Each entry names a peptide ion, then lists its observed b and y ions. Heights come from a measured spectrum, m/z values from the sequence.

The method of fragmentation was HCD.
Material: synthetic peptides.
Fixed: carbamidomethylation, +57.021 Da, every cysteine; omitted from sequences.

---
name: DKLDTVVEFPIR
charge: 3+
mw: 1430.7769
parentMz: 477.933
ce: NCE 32
MZ: [175.119, 193.132, 244.129, 266.666, 288.203, 357.213, 385.256, 430.255, 472.240, 532.324, 573.288, 661.367, 672.356, 760.435, 771.425, 900.467]
intensity: [426, 192, 73, 79, 111, 96, 926, 52, 208, 983, 286, 999, 355, 469, 128, 58]
annotation: ["y1", "y3++", "b2", "y4++", "y2", "b3", "y3", "y7++", "b4", "y4", "b5", "y5", "b6", "y6", "b7", "b8"]

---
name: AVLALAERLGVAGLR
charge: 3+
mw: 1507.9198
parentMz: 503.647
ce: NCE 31
MZ: [171.113, 175.119, 284.197, 345.224, 355.234, 416.262, 421.272, 485.793, 521.312, 572.352, 577.854, 613.372, 669.914, 719.449]
intensity: [241, 60, 133, 28, 59, 24, 25, 51, 259, 20, 495, 665, 999, 31]
annotation: ["b2", "y1", "b3", "y3", "b4", "y4", "y8++", "y9++", "y10++", "y6", "y11++", "y12++", "y13++", "y14++"]

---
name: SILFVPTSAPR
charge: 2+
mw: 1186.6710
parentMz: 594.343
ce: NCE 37
MZ: [175.119, 201.123, 266.148, 272.172, 314.207, 314.674, 343.209, 364.208, 430.241, 461.276, 531.289, 560.344, 628.341, 727.410, 874.478, 987.562]
intensity: [27, 474, 1, 61, 338, 85, 27, 8, 48, 38, 49, 3, 999, 207, 236, 117]
annotation: ["y1", "b2", "y5++", "y2", "b3", "y6++", "y3", "y7++", "y4", "b4", "y5", "b5", "y6", "y7", "y8", "y9"]

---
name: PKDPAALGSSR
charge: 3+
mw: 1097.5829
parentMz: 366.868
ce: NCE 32
MZ: [175.119, 226.155, 255.140, 260.148, 262.151, 290.658, 341.182, 349.183, 406.204, 438.235, 501.272, 509.272, 519.289, 580.309, 590.326]
intensity: [98, 58, 28, 32, 55, 14, 100, 113, 999, 53, 27, 52, 247, 174, 124]
annotation: ["y1", "b2", "b5++", "y5++", "y2", "b6++", "b3", "y3", "y4", "b4", "y10++", "b5", "y5", "b6", "y6"]

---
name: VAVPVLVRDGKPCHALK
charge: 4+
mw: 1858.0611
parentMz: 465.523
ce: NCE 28
MZ: [147.113, 171.113, 260.197, 270.181, 331.234, 363.192, 427.239, 455.750, 465.263, 468.293, 498.285, 513.263, 530.636, 563.659, 587.338, 591.314, 628.324, 640.848, 697.390, 725.376, 746.924, 795.451, 910.493]
intensity: [39, 193, 10, 20, 8, 44, 3, 47, 69, 5, 23, 2, 999, 111, 11, 7, 5, 40, 222, 63, 141, 215, 6]
annotation: ["y1", "b2", "y2", "b3", "y3", "y6++", "y7++", "y8++", "y12+++", "y4", "y13+++", "y9++", "y14+++", "y15+++", "y16+++", "y10++", "y5", "y11++", "y12++", "y6", "y13++", "y14++", "y8"]

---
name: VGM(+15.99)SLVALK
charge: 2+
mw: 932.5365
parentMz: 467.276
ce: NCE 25
MZ: [147.113, 157.097, 260.197, 304.133, 331.234, 389.231, 417.741, 430.302, 504.249, 543.386, 603.317, 630.419, 674.354, 777.454, 787.438, 834.475]
intensity: [181, 237, 101, 137, 136, 314, 198, 134, 54, 77, 32, 549, 37, 326, 32, 999]
annotation: ["y1", "b2", "y2", "b3", "y3", "y7++", "y8++", "y4", "b5", "y5", "b6", "y6", "b7", "y7", "b8", "y8"]

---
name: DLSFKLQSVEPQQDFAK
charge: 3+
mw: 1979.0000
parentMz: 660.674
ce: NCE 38
MZ: [147.113, 183.113, 218.150, 229.118, 316.150, 365.218, 417.211, 463.219, 480.245, 608.304, 704.398, 736.362, 759.402, 832.456, 833.415, 919.488, 962.458, 1148.558]
intensity: [352, 167, 164, 444, 203, 244, 299, 38, 244, 292, 127, 165, 31, 86, 999, 131, 127, 79]
annotation: ["y1", "y3++", "y2", "b2", "b3", "y3", "y7++", "b4", "y4", "y5", "b6", "y6", "y13++", "b7", "y7", "b8", "y8", "y10"]

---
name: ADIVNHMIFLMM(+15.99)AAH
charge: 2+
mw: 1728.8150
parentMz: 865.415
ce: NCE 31
MZ: [156.077, 227.114, 298.151, 300.155, 445.186, 650.326, 716.843, 772.383, 781.366, 836.379, 894.450, 949.463, 1041.519, 1154.603]
intensity: [999, 227, 81, 245, 108, 125, 89, 92, 183, 135, 145, 100, 135, 142]
annotation: ["y1", "y2", "y3", "b3", "y4", "b6", "b12++", "y13++", "b7", "y7", "b8", "y8", "b9", "b10"]

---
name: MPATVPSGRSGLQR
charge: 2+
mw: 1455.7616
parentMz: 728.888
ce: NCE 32
MZ: [175.119, 300.138, 401.185, 479.265, 500.254, 614.841, 663.368, 957.522, 1282.657]
intensity: [999, 275, 454, 324, 474, 237, 517, 804, 437]
annotation: ["y1", "b3", "b4", "y9++", "b5", "y12++", "y13++", "y9", "b13"]

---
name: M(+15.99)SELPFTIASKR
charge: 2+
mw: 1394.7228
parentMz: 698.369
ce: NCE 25
MZ: [175.119, 235.075, 364.117, 390.246, 460.272, 461.283, 477.201, 516.814, 574.367, 581.335, 675.415, 822.483, 919.536, 1032.620, 1161.663, 1221.618, 1248.695]
intensity: [49, 202, 341, 36, 95, 83, 229, 37, 28, 44, 48, 33, 999, 138, 52, 17, 26]
annotation: ["y1", "b2", "b3", "y3", "y8++", "y4", "b4", "y9++", "y5", "y10++", "y6", "y7", "y8", "y9", "y10", "b11", "y11"]

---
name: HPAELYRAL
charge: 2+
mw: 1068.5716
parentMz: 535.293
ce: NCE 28
MZ: [132.102, 203.139, 235.119, 306.156, 359.240, 434.227, 435.199, 466.764, 469.746, 522.303, 548.283, 635.388, 711.346, 764.430, 835.467, 932.520]
intensity: [29, 24, 547, 18, 22, 37, 16, 793, 151, 88, 12, 153, 8, 354, 752, 999]
annotation: ["y1", "y2", "b2", "b3", "y3", "b7++", "b4", "y8++", "b8++", "y4", "b5", "y5", "b6", "y6", "y7", "y8"]